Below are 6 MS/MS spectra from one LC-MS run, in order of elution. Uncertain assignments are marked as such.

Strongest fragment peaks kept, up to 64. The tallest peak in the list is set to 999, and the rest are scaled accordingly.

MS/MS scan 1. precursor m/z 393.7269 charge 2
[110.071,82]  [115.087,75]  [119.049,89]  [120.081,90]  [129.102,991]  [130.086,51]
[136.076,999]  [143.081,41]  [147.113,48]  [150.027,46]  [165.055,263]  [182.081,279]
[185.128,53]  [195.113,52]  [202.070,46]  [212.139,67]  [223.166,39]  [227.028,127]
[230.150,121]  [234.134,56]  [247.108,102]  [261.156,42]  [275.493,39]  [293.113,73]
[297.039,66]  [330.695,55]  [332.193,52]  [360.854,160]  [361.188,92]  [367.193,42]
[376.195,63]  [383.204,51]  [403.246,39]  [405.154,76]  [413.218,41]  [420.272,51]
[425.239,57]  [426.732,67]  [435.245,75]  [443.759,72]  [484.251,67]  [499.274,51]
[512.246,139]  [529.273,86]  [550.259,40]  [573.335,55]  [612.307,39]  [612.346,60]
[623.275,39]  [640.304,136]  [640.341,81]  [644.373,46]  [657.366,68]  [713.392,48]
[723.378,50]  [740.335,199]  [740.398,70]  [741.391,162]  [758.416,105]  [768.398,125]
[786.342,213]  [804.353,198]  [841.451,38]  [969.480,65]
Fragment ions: 147.113: y1; 573.335: y5; 644.373: y6; 143.081: b2; 640.341: b7; 129.102: y1-H2O; 130.086: y1-NH3; 115.087: a2; 612.346: a7
Putative peptide: AAAQNAIK
Est. probability: 0.50
Other contenders: ALNNLNK 0.05
More than one sequence is compatible with the scan.
Neutral mass: 785.439 Da

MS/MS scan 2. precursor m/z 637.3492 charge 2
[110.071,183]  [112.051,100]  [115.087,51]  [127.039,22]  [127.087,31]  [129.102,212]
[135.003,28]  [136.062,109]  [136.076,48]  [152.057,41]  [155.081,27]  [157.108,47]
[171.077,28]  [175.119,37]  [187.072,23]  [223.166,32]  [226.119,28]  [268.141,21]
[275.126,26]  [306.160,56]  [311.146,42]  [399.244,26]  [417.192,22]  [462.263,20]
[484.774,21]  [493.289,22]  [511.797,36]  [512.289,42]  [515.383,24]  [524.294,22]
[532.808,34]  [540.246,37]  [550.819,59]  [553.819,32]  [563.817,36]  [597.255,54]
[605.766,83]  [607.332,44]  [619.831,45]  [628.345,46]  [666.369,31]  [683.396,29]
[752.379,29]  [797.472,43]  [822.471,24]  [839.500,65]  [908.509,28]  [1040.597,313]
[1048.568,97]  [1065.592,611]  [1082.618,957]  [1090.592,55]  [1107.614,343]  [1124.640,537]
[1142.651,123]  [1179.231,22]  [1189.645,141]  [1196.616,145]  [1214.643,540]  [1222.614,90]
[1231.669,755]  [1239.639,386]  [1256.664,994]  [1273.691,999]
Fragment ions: 306.160: y2; 683.396: b5; 839.500: b6; 484.774: b7++; 1124.640: b8; 417.192: y3-H2O; 268.141: b2-NH3; 666.369: b5-NH3; 822.471: b6-NH3; 1107.614: b8-NH3; 553.819: b8-H2O++; 628.345: precursor-H2O++; 1273.691: precursor
Putative peptide: RQRLERERM
Est. probability: 0.90
Bonds covered: 4 of 8
Neutral mass: 1272.684 Da

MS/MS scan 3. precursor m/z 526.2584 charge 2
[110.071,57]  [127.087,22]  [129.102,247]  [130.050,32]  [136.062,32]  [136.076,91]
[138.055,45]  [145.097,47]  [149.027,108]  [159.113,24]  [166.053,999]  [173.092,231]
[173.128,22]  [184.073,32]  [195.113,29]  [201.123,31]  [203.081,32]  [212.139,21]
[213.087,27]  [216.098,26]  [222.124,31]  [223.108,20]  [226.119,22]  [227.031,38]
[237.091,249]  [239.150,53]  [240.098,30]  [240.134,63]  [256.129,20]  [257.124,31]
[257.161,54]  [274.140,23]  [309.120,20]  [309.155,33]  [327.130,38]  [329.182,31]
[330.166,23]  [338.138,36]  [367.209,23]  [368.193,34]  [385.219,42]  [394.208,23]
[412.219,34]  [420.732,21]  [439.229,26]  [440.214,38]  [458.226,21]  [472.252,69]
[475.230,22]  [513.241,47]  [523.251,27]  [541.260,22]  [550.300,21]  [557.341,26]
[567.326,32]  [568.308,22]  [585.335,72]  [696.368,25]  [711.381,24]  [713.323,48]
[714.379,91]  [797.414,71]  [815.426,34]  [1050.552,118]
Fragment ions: 166.053: y1; 237.091: y2; 338.138: y3; 257.161: b2; 385.219: b3; 472.252: b4; 585.335: b5; 714.379: b6; 815.426: b7; 173.092: y2-CH4SO; 274.140: y3-CH4SO; 239.150: b2-H2O; 240.134: b2-NH3; 367.209: b3-H2O; 368.193: b3-NH3; 567.326: b5-H2O; 568.308: b5-NH3; 696.368: b6-H2O; 797.414: b7-H2O; 557.341: a5; 173.128: int. SL-CO; 201.123: int. SL; 216.098: int. QS; 257.124: int. QQ; 329.182: int. QSL; 330.166: int. SLE; 458.226: int. QSLE
Putative peptide: KQQSLETAM[Oxidation]
Est. probability: 0.99
Bonds covered: 7 of 8
Neutral mass: 1050.502 Da

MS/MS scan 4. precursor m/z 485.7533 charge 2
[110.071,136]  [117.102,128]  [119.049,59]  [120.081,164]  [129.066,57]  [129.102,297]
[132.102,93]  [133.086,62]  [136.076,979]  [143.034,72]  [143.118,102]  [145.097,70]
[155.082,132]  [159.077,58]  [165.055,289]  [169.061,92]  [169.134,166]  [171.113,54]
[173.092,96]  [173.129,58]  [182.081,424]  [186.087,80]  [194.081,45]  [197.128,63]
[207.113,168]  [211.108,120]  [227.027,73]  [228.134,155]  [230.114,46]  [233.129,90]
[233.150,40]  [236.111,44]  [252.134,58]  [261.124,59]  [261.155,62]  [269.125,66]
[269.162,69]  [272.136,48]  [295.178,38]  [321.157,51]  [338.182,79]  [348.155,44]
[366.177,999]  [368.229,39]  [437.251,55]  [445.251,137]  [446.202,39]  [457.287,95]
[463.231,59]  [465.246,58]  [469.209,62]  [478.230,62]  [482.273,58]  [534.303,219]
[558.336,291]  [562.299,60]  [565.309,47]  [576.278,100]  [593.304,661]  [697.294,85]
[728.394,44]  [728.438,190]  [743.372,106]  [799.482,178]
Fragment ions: 182.081: y1; 743.372: y7; 228.134: b2; 593.304: b6; 211.108: b2-NH3; 576.278: b6-NH3; 565.309: a6; 252.134: int. PPG; 269.125: int. PGN; 366.177: int. PPGN; 463.231: int. PPGNP; 465.246: int. PGNPV; 562.299: int. PPGNPV; 136.076: Imm-Y
Putative peptide: VQPPGNPVY
Est. probability: 0.90
Bonds covered: 3 of 8
Neutral mass: 969.492 Da
Probably co-isolated: ATAGIIGVNR, charge 2, m/z 486.29; its peaks: 173.092: b2; 445.251: y4; 558.336: y5; 728.438: y7; 799.482: y8

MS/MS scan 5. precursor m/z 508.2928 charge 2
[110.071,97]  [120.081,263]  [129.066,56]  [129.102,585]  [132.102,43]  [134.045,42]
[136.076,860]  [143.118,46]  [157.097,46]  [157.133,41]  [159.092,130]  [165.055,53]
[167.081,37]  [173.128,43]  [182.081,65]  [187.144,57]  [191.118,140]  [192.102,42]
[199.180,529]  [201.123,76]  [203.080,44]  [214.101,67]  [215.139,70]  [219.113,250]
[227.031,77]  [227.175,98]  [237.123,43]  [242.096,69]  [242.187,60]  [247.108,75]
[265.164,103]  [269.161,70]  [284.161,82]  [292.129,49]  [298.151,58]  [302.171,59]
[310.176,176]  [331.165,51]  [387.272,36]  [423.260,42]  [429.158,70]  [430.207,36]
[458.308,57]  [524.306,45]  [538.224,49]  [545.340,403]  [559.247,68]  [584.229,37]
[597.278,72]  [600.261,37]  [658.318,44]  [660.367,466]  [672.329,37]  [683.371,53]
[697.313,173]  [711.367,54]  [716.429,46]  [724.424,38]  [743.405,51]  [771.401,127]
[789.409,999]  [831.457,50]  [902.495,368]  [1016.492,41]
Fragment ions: 132.102: y1; 387.272: y3; 458.308: y4; 545.340: y5; 660.367: y6; 789.409: y7; 902.495: y8; 227.175: b2; 771.401: y7-H2O; 199.180: a2; 430.207: int. DSAR
Putative peptide: LLEDSARVL
Est. probability: 0.99
Bonds covered: 7 of 8
Neutral mass: 1014.571 Da

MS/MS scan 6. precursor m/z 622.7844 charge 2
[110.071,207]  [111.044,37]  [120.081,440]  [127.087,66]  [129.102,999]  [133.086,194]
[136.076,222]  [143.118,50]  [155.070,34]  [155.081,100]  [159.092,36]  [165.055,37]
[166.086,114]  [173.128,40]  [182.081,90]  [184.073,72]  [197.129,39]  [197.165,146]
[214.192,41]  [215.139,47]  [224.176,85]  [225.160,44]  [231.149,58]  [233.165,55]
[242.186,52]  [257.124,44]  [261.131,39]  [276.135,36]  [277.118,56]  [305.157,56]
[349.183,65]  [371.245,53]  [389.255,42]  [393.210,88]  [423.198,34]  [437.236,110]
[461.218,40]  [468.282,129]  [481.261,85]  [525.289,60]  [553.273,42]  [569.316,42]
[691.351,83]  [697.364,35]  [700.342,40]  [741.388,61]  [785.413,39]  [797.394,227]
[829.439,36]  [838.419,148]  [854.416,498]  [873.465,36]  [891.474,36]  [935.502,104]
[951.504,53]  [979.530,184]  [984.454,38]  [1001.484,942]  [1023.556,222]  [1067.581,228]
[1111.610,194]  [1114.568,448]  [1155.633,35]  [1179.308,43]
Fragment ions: 166.086: y1; 242.186: b2; 389.255: b3; 276.135: y2-H2O; 277.118: y2-NH3; 224.176: b2-H2O; 225.160: b2-NH3; 371.245: b3-H2O; 214.192: a2; 120.081: Imm-F
Putative peptide: KLFDDCTQQF
Est. probability: 0.90
Bonds covered: 3 of 9
Neutral mass: 1243.554 Da
Probably co-isolated: KLFGPFTRNY, charge 2, m/z 621.83; its peaks: 182.081: y1; 553.273: y4; 700.342: y5; 797.394: y6; 854.416: y7; 1001.484: y8; 1114.568: y9

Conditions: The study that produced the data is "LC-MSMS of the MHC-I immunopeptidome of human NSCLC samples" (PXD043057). Taxon: Homo sapiens. Recorded for this sample: material: lung tumor tissue; clinical group: non-small cell lung carcinoma; extract: MHC class I immunoprecipitation (W6/32), eluted peptides. Prep note: protease digestion skipped. The data come from orbitrap.